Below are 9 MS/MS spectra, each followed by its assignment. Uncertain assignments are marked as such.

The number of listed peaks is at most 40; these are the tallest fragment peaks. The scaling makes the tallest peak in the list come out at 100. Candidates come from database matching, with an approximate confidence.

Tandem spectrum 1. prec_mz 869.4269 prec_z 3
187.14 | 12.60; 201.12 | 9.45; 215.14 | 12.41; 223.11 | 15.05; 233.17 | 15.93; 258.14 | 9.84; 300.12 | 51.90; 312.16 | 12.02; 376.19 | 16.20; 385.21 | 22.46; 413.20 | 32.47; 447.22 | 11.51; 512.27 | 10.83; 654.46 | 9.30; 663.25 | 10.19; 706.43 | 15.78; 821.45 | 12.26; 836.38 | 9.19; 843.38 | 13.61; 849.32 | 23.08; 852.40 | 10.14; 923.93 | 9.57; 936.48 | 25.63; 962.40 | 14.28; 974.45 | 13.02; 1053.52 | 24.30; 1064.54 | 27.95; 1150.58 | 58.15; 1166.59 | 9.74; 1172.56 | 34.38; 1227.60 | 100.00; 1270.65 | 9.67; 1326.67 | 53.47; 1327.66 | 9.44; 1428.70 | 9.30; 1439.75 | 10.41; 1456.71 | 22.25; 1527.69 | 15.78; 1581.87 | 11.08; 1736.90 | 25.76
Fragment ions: 843.38 = y9, 1053.52 = y11, 1150.58 = y12, 1527.69 = y15, 923.93 = y18²⁺, 974.45 = y19²⁺, 376.19 = b3, 447.22 = b4, 1327.66 = b12, 1456.71 = b13, 233.17 = a2, 1428.70 = a13, 258.14 = internal VTG
Possible sequences:
1. LFDAIVTGVYPEEPPLGGGSSTSYK, carrying a sodium ion in place of a proton (+21.982 Da) at an undetermined site [0.40]
Precursor neutral mass: 2605.259 Da

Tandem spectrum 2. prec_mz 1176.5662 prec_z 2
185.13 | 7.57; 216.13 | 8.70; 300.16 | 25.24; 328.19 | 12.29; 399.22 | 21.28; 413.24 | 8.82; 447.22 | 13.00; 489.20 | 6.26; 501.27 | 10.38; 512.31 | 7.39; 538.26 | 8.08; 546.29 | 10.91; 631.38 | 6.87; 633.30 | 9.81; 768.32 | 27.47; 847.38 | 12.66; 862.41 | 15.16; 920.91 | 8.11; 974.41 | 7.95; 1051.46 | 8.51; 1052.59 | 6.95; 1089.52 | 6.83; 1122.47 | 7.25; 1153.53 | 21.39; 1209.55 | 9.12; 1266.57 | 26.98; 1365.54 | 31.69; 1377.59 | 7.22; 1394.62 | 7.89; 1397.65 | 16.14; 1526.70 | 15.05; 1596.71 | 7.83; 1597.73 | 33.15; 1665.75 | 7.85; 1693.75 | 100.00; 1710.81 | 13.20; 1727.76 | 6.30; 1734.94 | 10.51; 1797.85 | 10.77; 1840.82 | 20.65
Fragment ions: 633.30 = y5, 862.41 = y7, 1153.53 = y9, 1397.65 = y11, 1526.70 = y12, 1597.73 = y13, 1710.81 = y14, 1797.85 = y15, 185.13 = b2, 538.26 = b6-NH3
Possible sequences:
1. LAQGNASLAEMIYQTQHSFDK [0.90]
PTMs: none | Error: -1.6 ppm | Intensity explained: 25% | Precursor neutral mass: 2351.118 Da | Cleavage: one end was not made by the enzyme

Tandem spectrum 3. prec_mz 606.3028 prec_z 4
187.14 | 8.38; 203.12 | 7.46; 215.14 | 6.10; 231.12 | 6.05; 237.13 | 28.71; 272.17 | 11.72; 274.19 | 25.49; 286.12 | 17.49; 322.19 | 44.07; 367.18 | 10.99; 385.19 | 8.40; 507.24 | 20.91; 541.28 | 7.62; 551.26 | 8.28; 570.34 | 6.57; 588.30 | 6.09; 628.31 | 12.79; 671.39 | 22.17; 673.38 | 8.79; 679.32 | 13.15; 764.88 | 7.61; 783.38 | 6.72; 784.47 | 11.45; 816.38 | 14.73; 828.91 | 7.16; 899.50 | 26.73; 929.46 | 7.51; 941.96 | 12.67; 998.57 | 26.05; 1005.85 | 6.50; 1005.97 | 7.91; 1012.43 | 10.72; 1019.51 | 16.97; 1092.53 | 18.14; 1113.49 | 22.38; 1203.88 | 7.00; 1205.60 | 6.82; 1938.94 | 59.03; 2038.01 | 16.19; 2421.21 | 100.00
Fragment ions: 322.19 = y2, 551.26 = y4, 679.32 = y5, 816.38 = y6, 929.46 = y7, 1092.53 = y8, 1205.60 = y9, 764.88 = y11²⁺, 828.91 = y12²⁺, 1938.94 = y15, 2038.01 = y16, 1019.51 = y16²⁺, 286.12 = b3, 385.19 = b4, 541.28 = b6, 367.18 = b4-H2O
Possible sequences:
1. PGMVVGPQQHWLYLHQNDFR [0.99]
PTMs: none | Error: +0.8 ppm | Intensity explained: 39% | Precursor neutral mass: 2421.182 Da

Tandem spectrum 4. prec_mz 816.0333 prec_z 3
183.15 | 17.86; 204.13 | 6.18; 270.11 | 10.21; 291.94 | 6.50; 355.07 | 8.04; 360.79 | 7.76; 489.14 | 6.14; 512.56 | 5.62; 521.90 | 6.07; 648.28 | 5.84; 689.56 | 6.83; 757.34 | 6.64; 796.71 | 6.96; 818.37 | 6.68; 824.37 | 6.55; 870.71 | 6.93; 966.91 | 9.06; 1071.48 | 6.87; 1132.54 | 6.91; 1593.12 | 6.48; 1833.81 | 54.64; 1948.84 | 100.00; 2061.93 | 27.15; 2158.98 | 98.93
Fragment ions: 204.13 = y2, 818.37 = y8, 1132.54 = y11, 824.37 = y15²⁺, 1833.81 = y17, 1948.84 = y18, 2061.93 = y19, 2158.98 = y20, 1071.48 = y20-NH3²⁺, 270.11 = b3-H2O
Possible sequences:
1. ASEPIN[Deamidated]GEEKEEGEKDGNAEQGK [0.75]
Precursor neutral mass: 2445.078 Da

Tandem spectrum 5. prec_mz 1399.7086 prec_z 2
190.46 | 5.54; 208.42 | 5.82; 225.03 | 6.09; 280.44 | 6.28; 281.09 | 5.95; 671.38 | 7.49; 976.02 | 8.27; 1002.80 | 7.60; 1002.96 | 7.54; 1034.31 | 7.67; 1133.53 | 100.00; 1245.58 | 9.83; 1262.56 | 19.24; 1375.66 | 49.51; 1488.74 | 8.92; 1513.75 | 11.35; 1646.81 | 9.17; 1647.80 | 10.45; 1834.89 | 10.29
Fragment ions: 1133.53 = y10, 1262.56 = y11, 1375.66 = y12, 1488.74 = y13, 1646.81 = y15, 1834.89 = y17
Possible sequences:
1. NPIGVAVDVVTSGTILEPC[Carbamidomethyl]SGVDTIER [0.60]
Precursor neutral mass: 2797.403 Da

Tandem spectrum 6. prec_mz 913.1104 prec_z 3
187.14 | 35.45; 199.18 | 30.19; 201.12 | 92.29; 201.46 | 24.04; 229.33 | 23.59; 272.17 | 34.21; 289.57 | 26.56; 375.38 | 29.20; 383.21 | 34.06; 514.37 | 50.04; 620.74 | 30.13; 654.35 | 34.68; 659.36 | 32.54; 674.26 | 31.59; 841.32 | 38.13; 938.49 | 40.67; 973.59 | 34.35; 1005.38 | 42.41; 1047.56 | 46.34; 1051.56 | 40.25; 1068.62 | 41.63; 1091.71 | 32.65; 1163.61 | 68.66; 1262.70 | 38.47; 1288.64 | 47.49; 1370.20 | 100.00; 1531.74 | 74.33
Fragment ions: 659.36 = y5, 1288.64 = y10, 1531.74 = y12, 201.12 = b2
Possible sequences:
1. TVSSDTTAEISLGWSIQDWIDFHK isolated at M+1 [0.60]
Precursor neutral mass: 2736.309 Da (M+1 peak)

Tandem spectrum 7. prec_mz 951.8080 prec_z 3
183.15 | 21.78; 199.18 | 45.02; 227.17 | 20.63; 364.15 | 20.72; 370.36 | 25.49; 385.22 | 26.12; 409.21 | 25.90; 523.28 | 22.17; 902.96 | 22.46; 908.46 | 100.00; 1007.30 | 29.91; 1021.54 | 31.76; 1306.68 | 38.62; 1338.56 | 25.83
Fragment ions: 409.21 = y3, 908.46 = y8, 1021.54 = y9, 1306.68 = y12, 199.18 = internal IL-CO, 227.17 = internal IL
Possible sequences:
1. LVTEM[Oxidation]NDLNGVVSSADGILPSAMLDFK isolated at M+1 [0.60]
Precursor neutral mass: 2852.402 Da (M+1 peak)

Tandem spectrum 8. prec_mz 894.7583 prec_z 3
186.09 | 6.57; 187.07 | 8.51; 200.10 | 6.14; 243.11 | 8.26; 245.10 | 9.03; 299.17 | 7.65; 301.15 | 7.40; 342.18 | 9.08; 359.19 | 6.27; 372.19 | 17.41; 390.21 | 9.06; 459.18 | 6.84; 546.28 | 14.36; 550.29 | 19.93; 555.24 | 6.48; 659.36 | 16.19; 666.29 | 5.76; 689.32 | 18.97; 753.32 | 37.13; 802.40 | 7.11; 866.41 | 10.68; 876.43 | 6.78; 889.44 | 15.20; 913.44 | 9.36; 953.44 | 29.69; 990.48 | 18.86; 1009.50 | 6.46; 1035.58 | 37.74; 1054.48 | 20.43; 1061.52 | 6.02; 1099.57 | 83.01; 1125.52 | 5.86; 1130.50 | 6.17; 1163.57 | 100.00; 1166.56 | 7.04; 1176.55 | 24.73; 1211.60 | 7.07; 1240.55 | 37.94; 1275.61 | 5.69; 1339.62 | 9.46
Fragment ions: 390.21 = y3, 666.29 = y5, 753.32 = y6, 866.41 = y7, 953.44 = y8, 1054.48 = y9, 1125.52 = y10, 1240.55 = y11, 1339.62 = y12, 187.07 = b2, 459.18 = b5, 913.44 = b9, 1211.60 = b12, 689.32 = y6-CH4SO, 802.40 = y7-CH4SO, 889.44 = y8-CH4SO, 990.48 = y9-CH4SO, 1061.52 = y10-CH4SO, 1176.55 = y11-CH4SO, 1275.61 = y12-CH4SO, 555.24 = b6-NH3, 1009.50 = b10-NH3, 299.17 = internal NAI, 342.18 = internal NQV
Possible sequences:
1. GESNAINQVIGQMVDATSISM[Oxidation]EQSR isolated at M+1 [0.99]
PTMs: oxidation on M21 | Intensity explained: 48% | Precursor neutral mass: 2681.253 Da (M+1 peak)

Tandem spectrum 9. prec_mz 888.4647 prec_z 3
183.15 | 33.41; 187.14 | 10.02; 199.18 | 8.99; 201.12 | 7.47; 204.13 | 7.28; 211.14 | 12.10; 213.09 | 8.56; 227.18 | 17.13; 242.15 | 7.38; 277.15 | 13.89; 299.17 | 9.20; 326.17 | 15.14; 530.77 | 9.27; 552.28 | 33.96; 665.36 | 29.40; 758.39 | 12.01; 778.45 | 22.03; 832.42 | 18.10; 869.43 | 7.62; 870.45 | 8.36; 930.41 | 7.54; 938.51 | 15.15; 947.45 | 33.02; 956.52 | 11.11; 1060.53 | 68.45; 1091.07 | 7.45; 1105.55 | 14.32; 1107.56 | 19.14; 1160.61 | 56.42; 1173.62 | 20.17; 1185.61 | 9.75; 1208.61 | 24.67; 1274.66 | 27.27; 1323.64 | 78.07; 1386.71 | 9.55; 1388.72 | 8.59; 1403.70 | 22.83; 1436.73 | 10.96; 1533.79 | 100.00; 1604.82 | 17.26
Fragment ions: 832.42 = y7, 947.45 = y8, 1060.53 = y9, 530.77 = y9²⁺, 1173.62 = y10, 1274.66 = y11, 1403.70 = y12, 227.18 = b2, 956.52 = b9, 1160.61 = b11, 1388.72 = b13, 938.51 = b9-H2O, 199.18 = a2
Possible sequences:
1. LLVAHSYATFGVETILDNQEEGKK isolated at M+1 [0.90]
PTMs: none | Intensity explained: 37% | Precursor neutral mass: 2662.372 Da (M+1 peak)

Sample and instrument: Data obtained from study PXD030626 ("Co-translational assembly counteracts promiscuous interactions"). The sample under study is from Saccharomyces cerevisiae. Strep-Tactin affinity pull-down eluates reduced (TCEP), alkylated (IAA), S-trap tryptic digestion, OASIS desalting; nano-LC C18 (50 cm) 90 min gradient, data-dependent HCD on Orbitrap Fusion Lumos. Peptides were generated by digestion with trypsin. MS used: Orbitrap Fusion Lumos. Note that fragments of known charge are reported as if singly charged.